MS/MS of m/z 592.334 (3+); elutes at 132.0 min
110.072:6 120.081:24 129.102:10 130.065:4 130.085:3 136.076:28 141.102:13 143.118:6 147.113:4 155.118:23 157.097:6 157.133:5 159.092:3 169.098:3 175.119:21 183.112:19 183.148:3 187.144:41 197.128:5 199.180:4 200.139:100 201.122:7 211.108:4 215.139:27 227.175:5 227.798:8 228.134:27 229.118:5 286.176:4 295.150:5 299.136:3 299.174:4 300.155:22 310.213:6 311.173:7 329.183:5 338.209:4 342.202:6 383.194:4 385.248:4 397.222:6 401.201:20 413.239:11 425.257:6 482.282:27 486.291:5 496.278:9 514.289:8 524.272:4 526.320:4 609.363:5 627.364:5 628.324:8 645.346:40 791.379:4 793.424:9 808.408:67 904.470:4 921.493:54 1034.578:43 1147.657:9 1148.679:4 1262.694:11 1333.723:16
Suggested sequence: NITLADILLYYGLHR
Posterior probability: 99%
PTMs: none
Share of listed intensity explained: 76%
Bond coverage: 12 of 14
Protein match: Eukaryotic translation elongation factor 1 epsilon-1 (Eef1e1, Q9D1M4)
Order not fixed by the main ion series: N1-I2, L13-H14
Fragment ions: 200.139 is a2 | 808.408 is y6 | 921.493 is y7 | 1034.578 is y8 | 187.144 is internal-IT-CO | 645.346 is y5 | 136.076 is Y immonium | 215.139 is internal-IT | 482.282 is y4 | 228.134 is b2 | 300.155 is internal-LAD | 175.119 is y1 | 401.201 is internal-TLAD | 1333.723 is y11 | 413.239 is internal-LADI | 1262.694 is y10 | 1147.657 is y9 | 496.278 is b5-NH3 | 628.324 is b6 | 311.173 is b3-H2O | 201.122 is internal-DI-CO | 342.202 is internal-DIL | 110.072 is H immonium | 425.257 is y3 | 227.175 is internal-IL | 229.118 is internal-DI | 329.183 is b3 | 295.150 is y2-NH3 | 197.128 is internal-IT-H2O | 199.180 is internal-IL-CO | 904.470 is y7-NH3 | 211.108 is b2-NH3 | 286.176 is internal-TLA | 791.379 is y6-NH3

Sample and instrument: Source organism: Mus musculus. The proteins were cleaved with trypsin. MS/MS on Orbitrap Exploris 480, fragmentation by HCD.